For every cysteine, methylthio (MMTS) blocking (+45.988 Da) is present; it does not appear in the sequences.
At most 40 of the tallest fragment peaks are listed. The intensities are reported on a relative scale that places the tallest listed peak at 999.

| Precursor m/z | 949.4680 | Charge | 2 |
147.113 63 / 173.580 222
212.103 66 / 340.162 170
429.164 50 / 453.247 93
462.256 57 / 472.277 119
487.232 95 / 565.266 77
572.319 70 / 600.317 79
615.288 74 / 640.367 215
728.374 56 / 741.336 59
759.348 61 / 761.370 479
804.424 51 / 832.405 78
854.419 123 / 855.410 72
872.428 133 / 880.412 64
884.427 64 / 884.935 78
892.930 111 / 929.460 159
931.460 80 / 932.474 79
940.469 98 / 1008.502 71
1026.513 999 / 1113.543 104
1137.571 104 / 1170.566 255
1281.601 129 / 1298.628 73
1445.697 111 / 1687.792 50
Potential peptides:
- IPNQFQGSPPAPSDESVK (confidence 99%)
Monoisotopic mass: 1896.9218 Da
Intensity explained: 79%
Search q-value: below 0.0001
From protein: Heme-binding protein 1 (Hebp1, Q9R257)
Location: 104-121
Neutral mass: 1896.921 Da
Order not fixed by the main ion series: N3-Q4, P12-D14, E15-V17
Identified fragments: 147.113 y1, 462.256 y4, 761.370 y7, 832.405 y8, 929.460 y9, 1026.513 y10, 1113.543 y11, 1170.566 y12, 1298.628 y13, 1445.697 y14, 1687.792 y16, 892.930 y17(2+), 453.247 b4, 600.317 b5, 728.374 b6, 872.428 b8, 1137.571 b11, 1008.502 y10-18, 1281.601 y13-17, 854.419 b8-18, 855.410 b8-17, 572.319 a5, 940.469 precursor-18(2+), 212.103 int. PN, 340.162 int. PNQ, 429.164 int. PSDE, 487.232 int. PNQF, 565.266 int. PPAPSD, 615.288 int. PNQFQ

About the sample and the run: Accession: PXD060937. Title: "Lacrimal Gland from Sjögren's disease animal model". The sample derives from Mus musculus. Sample conditions: material: lacrimal gland; strain: NOR/LtJ (NOD-derived); health: Sjögren's disease model (dry eye); time: 38 weeks of age; extract: urea lysate, S-Trap tryptic digest. Protease: trypsin. Tandem mass spectra were obtained on Orbitrap Fusion ETD by means of HCD fragmentation.